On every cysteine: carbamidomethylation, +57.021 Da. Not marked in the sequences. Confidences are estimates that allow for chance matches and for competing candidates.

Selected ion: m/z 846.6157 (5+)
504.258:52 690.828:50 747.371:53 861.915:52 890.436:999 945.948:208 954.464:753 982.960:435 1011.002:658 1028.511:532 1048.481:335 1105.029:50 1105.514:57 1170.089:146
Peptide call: IENPHLWDAAMKEEATQMILQGTQLEIEYARDTMPR
Assignment confidence: probable
Not ruled out: none
Modifications: none | Elemental formula: C183H290N50O59S3 | Precursor error: +0.7 ppm | Matched intensity: 83% | From protein: Ribonucleoside-diphosphate reductase subunit beta (nrdB, Q88NN0) | Position in protein: 311-346 | Taxon: Pseudomonas putida | Observed mass: 4228.042 Da
Annotation: y4 (504.258); y11(2+) (690.828); y12(2+) (747.371); y14(2+) (861.915); y16(2+) (954.464); y17(2+) (1011.002); b7 (890.436); b17(2+) (982.960); b18(2+) (1048.481); b19(2+) (1105.029); y16-17(2+) (945.948)

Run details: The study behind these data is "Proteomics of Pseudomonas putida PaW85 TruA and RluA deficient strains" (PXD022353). This one is from Pseudomonas putida KT2440. The peptides result from digestion with trypsin. Spectrometer: LTQ Orbitrap XL.